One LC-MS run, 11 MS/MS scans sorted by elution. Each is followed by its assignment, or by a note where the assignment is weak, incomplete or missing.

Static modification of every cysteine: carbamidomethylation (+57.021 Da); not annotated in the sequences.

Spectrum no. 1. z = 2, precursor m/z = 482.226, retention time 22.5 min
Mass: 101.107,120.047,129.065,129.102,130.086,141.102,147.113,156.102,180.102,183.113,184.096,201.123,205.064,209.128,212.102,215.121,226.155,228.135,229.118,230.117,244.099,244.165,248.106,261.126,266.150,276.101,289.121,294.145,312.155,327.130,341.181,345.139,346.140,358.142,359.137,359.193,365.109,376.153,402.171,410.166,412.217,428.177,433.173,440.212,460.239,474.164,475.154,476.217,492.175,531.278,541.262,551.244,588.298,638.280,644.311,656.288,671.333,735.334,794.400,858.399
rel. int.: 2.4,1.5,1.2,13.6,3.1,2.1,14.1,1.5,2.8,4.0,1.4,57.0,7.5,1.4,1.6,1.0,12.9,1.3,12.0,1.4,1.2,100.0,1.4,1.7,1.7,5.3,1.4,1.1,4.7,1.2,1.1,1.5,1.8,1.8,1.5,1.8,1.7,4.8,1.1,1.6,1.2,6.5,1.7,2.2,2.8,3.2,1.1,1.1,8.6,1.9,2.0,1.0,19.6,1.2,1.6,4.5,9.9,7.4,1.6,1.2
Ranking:
1. DLM(ox)GATDPK (prob. 99%)
Modified residues: oxidation on M3; Monoisotopic mass: 962.4379 Da; Share of listed intensity explained: 82%; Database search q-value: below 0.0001
Peak labels:
| m/z | ion |
|---|---|
| 147.113 | y1 |
| 244.165 | y2 |
| 359.193 | y3 |
| 460.239 | y4 |
| 531.278 | y5 |
| 588.298 | y6 |
| 735.334 | y7 |
| 229.118 | b2 |
| 376.153 | b3 |
| 433.173 | b4 |
| 129.102 | y1-H2O |
| 130.086 | y1-NH3 |
| 226.155 | y2-H2O |
| 341.181 | y3-H2O |
| 671.333 | y7-CH4SO |
| 312.155 | b3-CH4SO |
| 358.142 | b3-H2O |
| 440.212 | b5-CH4SO |
| 541.262 | b6-CH4SO |
| 656.288 | b7-CH4SO |
| 201.123 | a2 |
| 129.065 | internal-GA |
| 205.064 | internal-M(ox)G |
| 261.126 | internal-LM(ox) |
| 276.101 | internal-M(ox)GA |
| 345.139 | internal-GATD |
| 101.107 | immonium K |

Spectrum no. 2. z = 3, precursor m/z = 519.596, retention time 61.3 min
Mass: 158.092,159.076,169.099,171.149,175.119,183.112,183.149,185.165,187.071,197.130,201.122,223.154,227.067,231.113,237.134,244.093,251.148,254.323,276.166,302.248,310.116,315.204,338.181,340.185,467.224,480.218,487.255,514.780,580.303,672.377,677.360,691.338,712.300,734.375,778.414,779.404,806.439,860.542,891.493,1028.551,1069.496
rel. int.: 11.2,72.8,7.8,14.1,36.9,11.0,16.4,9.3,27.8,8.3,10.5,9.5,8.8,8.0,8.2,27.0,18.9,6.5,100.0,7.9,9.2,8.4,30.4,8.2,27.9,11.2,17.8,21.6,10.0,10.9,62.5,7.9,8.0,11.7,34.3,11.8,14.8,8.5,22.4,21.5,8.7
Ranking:
1. GEDQVHLTPIEYR (prob. 99%)
Modified residues: none; Monoisotopic mass: 1555.7631 Da; Share of listed intensity explained: 59%; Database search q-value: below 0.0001
Peak labels:
| m/z | ion |
|---|---|
| 175.119 | y1 |
| 338.181 | y2 |
| 467.224 | y3 |
| 580.303 | y4 |
| 677.360 | y5 |
| 778.414 | y6 |
| 891.493 | y7 |
| 1028.551 | y8 |
| 514.780 | y8++ |
| 187.071 | b2 |
| 158.092 | y1-NH3 |
| 159.076 | a2 |
| 223.154 | internal-HL-CO |
| 237.134 | internal-VH |
| 244.093 | internal-DQ |
| 251.148 | internal-HL |
| 340.185 | internal-PIE |
| 480.218 | internal-DQVH |

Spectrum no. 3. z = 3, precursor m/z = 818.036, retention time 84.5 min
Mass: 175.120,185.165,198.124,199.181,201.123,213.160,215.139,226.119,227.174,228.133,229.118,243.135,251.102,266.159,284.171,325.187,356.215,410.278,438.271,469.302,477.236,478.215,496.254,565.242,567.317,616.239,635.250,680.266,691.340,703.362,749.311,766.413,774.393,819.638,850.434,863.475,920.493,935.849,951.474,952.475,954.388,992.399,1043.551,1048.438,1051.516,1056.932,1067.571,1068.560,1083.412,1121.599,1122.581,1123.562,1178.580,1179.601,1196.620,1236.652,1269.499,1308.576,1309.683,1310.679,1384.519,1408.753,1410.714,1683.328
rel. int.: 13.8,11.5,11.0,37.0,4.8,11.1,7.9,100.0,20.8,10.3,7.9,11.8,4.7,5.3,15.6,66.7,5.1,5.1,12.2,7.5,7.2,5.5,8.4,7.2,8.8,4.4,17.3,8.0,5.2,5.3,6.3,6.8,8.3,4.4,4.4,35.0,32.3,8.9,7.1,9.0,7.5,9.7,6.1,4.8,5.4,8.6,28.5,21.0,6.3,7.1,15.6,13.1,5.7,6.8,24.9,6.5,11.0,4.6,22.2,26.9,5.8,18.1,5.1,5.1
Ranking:
1. LIIEIDEELDGEEHHDETCR (prob. 99%)
Modified residues: only the fixed ones; Monoisotopic mass: 2451.0860 Da; Share of listed intensity explained: 21%; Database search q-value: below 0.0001
Peak labels:
| m/z | ion |
|---|---|
| 175.120 | y1 |
| 565.242 | y4 |
| 680.266 | y5 |
| 954.388 | y7 |
| 1083.412 | y8 |
| 1269.499 | y10 |
| 635.250 | y10++ |
| 1384.519 | y11 |
| 749.311 | y12++ |
| 935.849 | y15++ |
| 992.399 | y16++ |
| 1056.932 | y17++ |
| 227.174 | b2 |
| 469.302 | b4 |
| 199.181 | a2 |
| 356.215 | internal-IIE |

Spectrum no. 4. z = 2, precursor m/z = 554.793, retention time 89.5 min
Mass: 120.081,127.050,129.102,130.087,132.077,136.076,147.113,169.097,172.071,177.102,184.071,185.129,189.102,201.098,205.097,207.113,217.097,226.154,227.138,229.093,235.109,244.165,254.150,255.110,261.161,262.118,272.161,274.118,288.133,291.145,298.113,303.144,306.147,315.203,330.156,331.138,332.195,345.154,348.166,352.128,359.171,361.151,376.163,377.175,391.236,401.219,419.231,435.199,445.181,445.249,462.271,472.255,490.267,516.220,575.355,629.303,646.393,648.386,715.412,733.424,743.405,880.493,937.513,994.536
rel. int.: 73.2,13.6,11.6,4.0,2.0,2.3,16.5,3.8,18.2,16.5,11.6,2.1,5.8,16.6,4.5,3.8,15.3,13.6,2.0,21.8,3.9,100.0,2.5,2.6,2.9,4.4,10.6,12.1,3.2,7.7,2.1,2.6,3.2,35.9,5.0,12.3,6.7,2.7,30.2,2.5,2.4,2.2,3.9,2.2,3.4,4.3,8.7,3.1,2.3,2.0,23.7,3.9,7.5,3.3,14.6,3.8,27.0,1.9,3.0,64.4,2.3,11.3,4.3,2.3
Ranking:
1. GGGGFSALFAPK (prob. 99%)
Modified residues: none; Monoisotopic mass: 1107.5713 Da; Share of listed intensity explained: 84%; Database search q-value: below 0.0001
Peak labels:
| m/z | ion |
|---|---|
| 147.113 | y1 |
| 244.165 | y2 |
| 315.203 | y3 |
| 462.271 | y4 |
| 575.355 | y5 |
| 646.393 | y6 |
| 733.424 | y7 |
| 880.493 | y8 |
| 937.513 | y9 |
| 994.536 | y10 |
| 172.071 | b3 |
| 229.093 | b4 |
| 376.163 | b5 |
| 129.102 | y1-H2O |
| 130.087 | y1-NH3 |
| 226.154 | y2-H2O |
| 227.138 | y2-NH3 |
| 445.249 | y4-NH3 |
| 715.412 | y7-H2O |
| 445.181 | b6-H2O |
| 516.220 | b7-H2O |
| 629.303 | b8-H2O |
| 201.098 | a4 |
| 348.166 | a5 |
| 169.097 | internal-AP |
| 177.102 | internal-GF-CO |
| 185.129 | internal-AL |
| 205.097 | internal-GF |
| 207.113 | internal-FS-CO |
| 217.097 | internal-FS-H2O |
| 235.109 | internal-FS |
| 254.150 | internal-SAL-H2O |
| 261.161 | internal-LF |
| 262.118 | internal-GGF |
| 272.161 | internal-SAL |
| 288.133 | internal-FSA-H2O |
| 306.147 | internal-FSA |
| 332.195 | internal-ALF |
| 419.231 | internal-FSAL |
| 120.081 | immonium F |

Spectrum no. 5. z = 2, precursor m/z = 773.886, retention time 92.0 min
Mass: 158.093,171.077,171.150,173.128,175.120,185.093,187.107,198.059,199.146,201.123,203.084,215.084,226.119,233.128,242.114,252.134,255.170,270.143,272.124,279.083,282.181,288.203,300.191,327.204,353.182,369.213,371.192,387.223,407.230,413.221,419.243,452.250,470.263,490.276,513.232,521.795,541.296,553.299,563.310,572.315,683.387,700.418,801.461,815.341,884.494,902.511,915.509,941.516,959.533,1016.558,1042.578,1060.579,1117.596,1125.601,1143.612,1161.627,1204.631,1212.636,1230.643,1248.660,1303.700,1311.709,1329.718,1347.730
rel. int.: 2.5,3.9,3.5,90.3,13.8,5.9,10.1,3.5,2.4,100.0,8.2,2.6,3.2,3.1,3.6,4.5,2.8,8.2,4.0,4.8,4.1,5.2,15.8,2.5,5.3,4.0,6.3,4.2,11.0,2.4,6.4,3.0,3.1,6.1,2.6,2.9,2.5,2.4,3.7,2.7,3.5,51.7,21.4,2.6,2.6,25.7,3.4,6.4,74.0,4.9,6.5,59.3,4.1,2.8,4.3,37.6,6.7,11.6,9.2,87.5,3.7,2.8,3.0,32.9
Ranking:
1. MM(ox)TGTYIVNIPYK (prob. 30%)
2. M(ox)MTGTYIVNIPYK (prob. 30%)
3. anything else (prob. 40%)
Same sequence; the site is what is uncertain.
Peak labels (first sequence):
| m/z | ion |
|---|---|
| 407.230 | y3 |
| 279.083 | b2 |
| 215.084 | b2-CH4SO |
Probable second peptide in the scan: TVVSTTGTTPLAMIR (2+, m/z 774.43): y1 175.120, b2 201.123, y2 288.203, b3 300.191, b4 387.223, y3 419.243, y6 700.418, y7 801.461, y8 902.511, y9 959.533, y10 1060.579, y11 1161.627, y12 1248.660, y13 1347.730

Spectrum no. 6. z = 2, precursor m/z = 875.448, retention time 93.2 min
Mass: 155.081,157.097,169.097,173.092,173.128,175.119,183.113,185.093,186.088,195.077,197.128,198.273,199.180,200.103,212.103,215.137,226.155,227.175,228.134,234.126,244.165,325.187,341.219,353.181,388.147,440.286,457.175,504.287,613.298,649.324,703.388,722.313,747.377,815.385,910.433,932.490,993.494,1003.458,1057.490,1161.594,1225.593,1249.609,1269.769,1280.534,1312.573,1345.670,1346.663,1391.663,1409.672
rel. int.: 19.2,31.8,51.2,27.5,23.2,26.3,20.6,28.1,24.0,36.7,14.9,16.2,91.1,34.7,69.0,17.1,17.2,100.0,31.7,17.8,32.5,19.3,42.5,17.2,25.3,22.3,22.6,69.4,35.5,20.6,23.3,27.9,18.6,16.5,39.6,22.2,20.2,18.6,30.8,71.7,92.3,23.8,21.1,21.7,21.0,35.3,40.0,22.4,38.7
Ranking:
1. LLNPSPAFYNEPM(ox)LK (prob. 99%)
Modified residues: oxidation on M13; Monoisotopic mass: 1748.8807 Da; Share of listed intensity explained: 51%; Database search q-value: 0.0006
Peak labels:
| m/z | ion |
|---|---|
| 504.287 | y4 |
| 747.377 | y6 |
| 910.433 | y7 |
| 1057.490 | y8 |
| 1225.593 | y10 |
| 613.298 | y10++ |
| 1409.672 | y12 |
| 227.175 | b2 |
| 341.219 | b3 |
| 440.286 | y4-CH4SO |
| 1161.594 | y10-CH4SO |
| 1345.670 | y12-CH4SO |
| 1391.663 | y12-H2O |
| 199.180 | a2 |
| 325.187 | internal-LNP |
| 353.181 | internal-PSPA |
| 722.313 | internal-PAFYNE |
| 1346.663 | y12-CH4SO isotope |

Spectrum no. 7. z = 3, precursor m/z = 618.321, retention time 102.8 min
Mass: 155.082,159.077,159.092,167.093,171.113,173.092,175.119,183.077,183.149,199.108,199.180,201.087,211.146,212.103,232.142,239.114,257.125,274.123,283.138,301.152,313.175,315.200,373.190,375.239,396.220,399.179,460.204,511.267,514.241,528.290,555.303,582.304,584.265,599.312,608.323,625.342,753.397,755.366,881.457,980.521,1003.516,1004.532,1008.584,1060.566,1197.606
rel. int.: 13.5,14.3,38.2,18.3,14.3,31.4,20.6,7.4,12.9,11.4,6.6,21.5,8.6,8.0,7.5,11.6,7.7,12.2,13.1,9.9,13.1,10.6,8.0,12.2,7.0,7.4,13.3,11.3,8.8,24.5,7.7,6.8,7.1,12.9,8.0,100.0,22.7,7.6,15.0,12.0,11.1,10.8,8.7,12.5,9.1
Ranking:
1. AASALWCLVQQPPQQR (prob. 90%)
Modified residues: only the fixed ones; Monoisotopic mass: 1851.9414 Da; Share of listed intensity explained: 56%; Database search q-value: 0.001
Peak labels:
| m/z | ion |
|---|---|
| 175.119 | y1 |
| 528.290 | y4 |
| 625.342 | y5 |
| 313.175 | y5++ |
| 753.397 | y6 |
| 881.457 | y7 |
| 980.521 | y8 |
| 301.152 | b4 |
| 511.267 | y4-NH3 |
| 608.323 | y5-NH3 |
| 212.103 | b3-H2O |
| 283.138 | b4-H2O |
| 396.220 | b5-H2O |
| 582.304 | b6-H2O |
| 159.077 | internal-AS |
| 257.125 | internal-QQ |
| 274.123 | internal-CL |
| 373.190 | internal-CLV |
| 460.204 | internal-LWC |
| 159.092 | immonium W |

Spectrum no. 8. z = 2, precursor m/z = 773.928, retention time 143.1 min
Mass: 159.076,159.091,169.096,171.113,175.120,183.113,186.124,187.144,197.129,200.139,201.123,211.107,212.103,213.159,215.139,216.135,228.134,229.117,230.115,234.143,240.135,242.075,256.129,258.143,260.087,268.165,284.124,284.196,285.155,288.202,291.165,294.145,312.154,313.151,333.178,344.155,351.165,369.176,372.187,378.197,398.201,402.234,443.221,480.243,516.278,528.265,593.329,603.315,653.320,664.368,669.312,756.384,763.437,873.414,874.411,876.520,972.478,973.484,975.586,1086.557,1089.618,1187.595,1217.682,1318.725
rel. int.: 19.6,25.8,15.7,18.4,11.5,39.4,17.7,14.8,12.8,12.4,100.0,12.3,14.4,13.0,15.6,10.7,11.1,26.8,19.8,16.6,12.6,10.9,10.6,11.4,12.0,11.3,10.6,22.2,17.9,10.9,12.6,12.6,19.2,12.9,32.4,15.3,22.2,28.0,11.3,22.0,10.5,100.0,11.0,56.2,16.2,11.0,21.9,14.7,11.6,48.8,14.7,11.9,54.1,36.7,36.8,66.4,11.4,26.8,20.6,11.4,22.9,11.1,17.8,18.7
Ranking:
1. EVTGANVLVAIFGEK (prob. 99%)
Modified residues: none; Monoisotopic mass: 1545.8403 Da; Share of listed intensity explained: 50%; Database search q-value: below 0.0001
Peak labels:
| m/z | ion |
|---|---|
| 333.178 | y3 |
| 480.243 | y4 |
| 593.329 | y5 |
| 664.368 | y6 |
| 763.437 | y7 |
| 876.520 | y8 |
| 975.586 | y9 |
| 1089.618 | y10 |
| 1217.682 | y12 |
| 1318.725 | y13 |
| 229.117 | b2 |
| 258.143 | y2-H2O |
| 211.107 | b2-H2O |
| 312.154 | b3-H2O |
| 369.176 | b4-H2O |
| 653.320 | b7-H2O |
| 201.123 | a2 |
| 159.076 | internal-TG |
| 171.113 | internal-VA |
| 212.103 | internal-TGA-H2O |
| 213.159 | internal-VL |
| 230.115 | internal-TGA |
| 284.196 | internal-LVA |
| 285.155 | internal-ANV |
| 344.155 | internal-TGAN |
Probable second peptide in the scan: GDSVTLVGFGSFSSGK (2+, m/z 772.88): b3 260.087, y3 291.165, y4 378.197, y9 873.414, y10 972.478

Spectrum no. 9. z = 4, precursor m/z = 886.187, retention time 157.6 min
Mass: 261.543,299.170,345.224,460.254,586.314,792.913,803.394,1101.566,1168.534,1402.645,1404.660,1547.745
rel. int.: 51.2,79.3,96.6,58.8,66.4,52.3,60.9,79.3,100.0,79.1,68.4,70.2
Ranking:
1. FLQGTQPSLEAQLANLADEIAYNNHDIDDGLR (prob. 60%)
2. anything else (prob. 40%)
Peak labels:
| m/z | ion |
|---|---|
| 345.224 | y3 |
| 460.254 | y4 |
| 803.394 | y7 |
| 1168.534 | y10 |
| 1402.645 | y12 |
| 1101.566 | b10 |

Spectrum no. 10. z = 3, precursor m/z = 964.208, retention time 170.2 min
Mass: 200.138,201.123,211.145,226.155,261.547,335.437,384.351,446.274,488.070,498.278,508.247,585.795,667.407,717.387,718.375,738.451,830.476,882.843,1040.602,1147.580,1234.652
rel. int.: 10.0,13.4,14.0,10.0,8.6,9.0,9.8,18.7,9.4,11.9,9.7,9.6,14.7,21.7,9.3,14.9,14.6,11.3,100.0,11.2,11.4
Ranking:
1. LLQQALASNVGPVLMDSLPILGVDGTLR (prob. 60%)
2. anything else (prob. 40%)
Peak labels:
| m/z | ion |
|---|---|
| 446.274 | y4 |
| 717.387 | y7 |
| 830.476 | y8 |
| 1040.602 | y10 |
| 667.407 | b6 |
| 738.451 | b7 |
| 201.123 | internal-SL |
| 211.145 | internal-LP |

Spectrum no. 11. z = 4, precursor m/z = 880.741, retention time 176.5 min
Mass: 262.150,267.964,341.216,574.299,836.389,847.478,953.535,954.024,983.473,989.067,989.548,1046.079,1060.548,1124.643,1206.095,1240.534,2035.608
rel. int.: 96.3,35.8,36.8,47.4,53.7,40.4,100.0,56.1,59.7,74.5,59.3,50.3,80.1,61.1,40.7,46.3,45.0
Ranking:
1. FRPWTLGAMVISALATLLCLAGLAALYLRDSR (prob. 60%)
2. anything else (prob. 40%)
Peak labels:
| m/z | ion |
|---|---|
| 262.150 | y2 |
| 953.535 | y17++ |
| 989.067 | y18++ |
| 1124.643 | y21++ |
| 1060.548 | b9 |

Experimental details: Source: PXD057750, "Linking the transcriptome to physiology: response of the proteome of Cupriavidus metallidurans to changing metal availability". Taxonomy: Cupriavidus metallidurans CH34. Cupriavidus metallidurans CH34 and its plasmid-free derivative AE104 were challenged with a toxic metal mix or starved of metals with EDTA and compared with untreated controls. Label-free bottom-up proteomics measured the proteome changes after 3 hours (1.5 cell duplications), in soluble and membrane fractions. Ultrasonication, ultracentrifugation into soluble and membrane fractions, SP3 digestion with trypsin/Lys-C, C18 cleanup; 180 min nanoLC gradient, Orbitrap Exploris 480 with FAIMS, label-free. Recorded for this sample: medium: Tris-buffered mineral salt medium with sodium gluconate. Protein digestion was performed with trypsin. Note that the data were acquired on Orbitrap Exploris 480 with HCD fragmentation.